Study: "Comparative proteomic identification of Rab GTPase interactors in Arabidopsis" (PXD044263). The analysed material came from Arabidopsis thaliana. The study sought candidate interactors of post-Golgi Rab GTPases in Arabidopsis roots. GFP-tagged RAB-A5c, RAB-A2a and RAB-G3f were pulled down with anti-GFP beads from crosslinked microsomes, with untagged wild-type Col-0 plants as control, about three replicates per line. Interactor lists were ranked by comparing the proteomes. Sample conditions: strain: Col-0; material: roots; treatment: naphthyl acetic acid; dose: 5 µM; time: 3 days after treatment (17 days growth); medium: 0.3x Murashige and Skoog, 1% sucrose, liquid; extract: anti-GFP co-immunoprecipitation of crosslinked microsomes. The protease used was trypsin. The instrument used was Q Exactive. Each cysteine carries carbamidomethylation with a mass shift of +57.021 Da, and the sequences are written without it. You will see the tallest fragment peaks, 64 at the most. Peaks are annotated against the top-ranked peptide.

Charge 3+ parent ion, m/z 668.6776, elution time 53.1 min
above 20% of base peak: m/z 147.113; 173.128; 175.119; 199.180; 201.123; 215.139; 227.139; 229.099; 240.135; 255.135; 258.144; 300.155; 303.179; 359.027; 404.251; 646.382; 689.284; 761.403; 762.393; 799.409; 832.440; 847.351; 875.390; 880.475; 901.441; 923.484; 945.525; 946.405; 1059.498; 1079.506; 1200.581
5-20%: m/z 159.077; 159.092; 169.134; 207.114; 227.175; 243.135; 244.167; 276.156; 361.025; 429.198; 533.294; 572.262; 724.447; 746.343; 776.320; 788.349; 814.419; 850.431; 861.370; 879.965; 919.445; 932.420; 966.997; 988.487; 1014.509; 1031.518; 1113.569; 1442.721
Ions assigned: y1+ at 147.113, b2+ at 159.077, int IL-CO at 199.180, int LE-CO at 215.139, int IL at 227.175, int LE at 243.135, y2-H2O+ at 258.144, y2+ at 276.156, int LAD at 300.155, y3+ at 404.251, int ADLE at 429.198, y4+ at 533.294, y5+ at 646.382, y6+ at 761.403, y7+ at 832.440, b9+ at 847.351, y16++ at 879.965, y17++ at 923.484, y8+ at 945.525, y18++ at 966.997, a11+ at 1031.518, b11+ at 1059.498
Candidates, best first: {"ASSGSADRDVILADLEKEK": 0.99}
Theoretical neutral mass: 2003.0171 Da | Bonds covered: 12 of 18 | Protein match: Remorin (DBP, O80837) | Residues: 62-80 | Taxon: Arabidopsis thaliana | Precursor neutral mass: 2003.011 Da | Residues the ladder does not order: G4-D9, V10-I11